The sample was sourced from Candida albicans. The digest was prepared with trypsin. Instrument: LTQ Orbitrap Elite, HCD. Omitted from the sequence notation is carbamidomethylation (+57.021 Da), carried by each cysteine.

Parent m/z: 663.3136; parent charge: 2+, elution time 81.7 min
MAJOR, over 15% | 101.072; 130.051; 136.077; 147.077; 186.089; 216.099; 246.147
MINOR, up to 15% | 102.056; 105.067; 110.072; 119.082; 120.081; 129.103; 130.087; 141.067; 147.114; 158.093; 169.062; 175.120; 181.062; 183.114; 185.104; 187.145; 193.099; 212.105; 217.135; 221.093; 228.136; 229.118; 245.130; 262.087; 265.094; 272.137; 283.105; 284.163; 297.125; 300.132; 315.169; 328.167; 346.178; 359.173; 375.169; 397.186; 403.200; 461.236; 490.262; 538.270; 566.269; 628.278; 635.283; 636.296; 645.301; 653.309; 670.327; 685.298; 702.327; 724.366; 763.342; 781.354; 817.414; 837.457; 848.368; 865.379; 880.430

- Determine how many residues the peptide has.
  The peptide is 12 residues long.

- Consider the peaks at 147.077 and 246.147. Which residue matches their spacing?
  Peak-to-peak difference 99.070; matches valine (V), residue mass 99.068.

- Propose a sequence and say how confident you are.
  NANPFTGYSQVQ (confidence 0.99)

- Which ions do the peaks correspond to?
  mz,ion
101.072,Imm-Q
120.081,Imm-F
130.051,y1-NH3
136.077,Imm-Y
147.077,y1
158.093,a2
169.062,b2-NH3
186.089,b2
193.099,int GY-CO
212.105,int NP
216.099,int SQ
217.135,int PF-CO
221.093,int GY
228.136,y2-H2O
229.118,y2-NH3
245.130,int PF
246.147,y2
272.137,a3
283.105,b3-NH3
300.132,b3
315.169,int SQV
328.167,int PFT-H2O
346.178,int PFT
359.173,int NPF
397.186,b4
403.200,int PFTG
461.236,y4
566.269,int PFTGY
628.278,b6-NH3
645.301,b6
685.298,b7-NH3
702.327,b7
848.368,b8-NH3
865.379,b8